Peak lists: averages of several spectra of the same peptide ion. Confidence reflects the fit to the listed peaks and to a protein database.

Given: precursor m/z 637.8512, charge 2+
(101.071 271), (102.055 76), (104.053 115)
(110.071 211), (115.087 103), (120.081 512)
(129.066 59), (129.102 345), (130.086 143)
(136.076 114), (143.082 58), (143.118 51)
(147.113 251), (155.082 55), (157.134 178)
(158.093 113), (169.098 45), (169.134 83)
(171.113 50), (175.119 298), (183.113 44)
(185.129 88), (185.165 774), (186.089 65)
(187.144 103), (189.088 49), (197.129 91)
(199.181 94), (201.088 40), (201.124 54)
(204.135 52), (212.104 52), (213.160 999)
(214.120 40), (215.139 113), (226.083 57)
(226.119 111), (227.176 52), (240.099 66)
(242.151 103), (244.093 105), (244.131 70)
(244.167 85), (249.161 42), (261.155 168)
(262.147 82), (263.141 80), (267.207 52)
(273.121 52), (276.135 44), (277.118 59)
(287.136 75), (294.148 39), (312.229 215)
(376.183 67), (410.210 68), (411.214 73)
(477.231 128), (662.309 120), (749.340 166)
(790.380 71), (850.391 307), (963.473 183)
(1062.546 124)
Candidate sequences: {"VLVLTSGQTDNK": "99%"}
Modifications: none | Elemental formula: C54H95N15O20 | Matched intensity: 58% | From protein: Uncharacterized protein YahO (yahO, P75694) | Position in protein: 69-80
Interpreted peaks: 101.071 -> immonium Q, 129.102 -> y1-18, 130.086 -> y1-17, 147.113 -> y1, 158.093 -> int. GQ-28, 185.165 -> a2, 186.089 -> int. GQ, 187.144 -> int. LT-28, 189.088 -> int. TS, 197.129 -> int. LT-18, 213.160 -> b2, 215.139 -> int. LT, 244.131 -> y2-17, 261.155 -> y2, 273.121 -> int. SGQ, 287.136 -> int. GQT, 312.229 -> b3, 376.183 -> y3, 477.231 -> y4, 662.309 -> y6, 749.340 -> y7, 850.391 -> y8, 963.473 -> y9, 1062.546 -> y10

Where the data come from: The biological material was derived from Escherichia coli. Spectra were acquired by HCD fragmentation.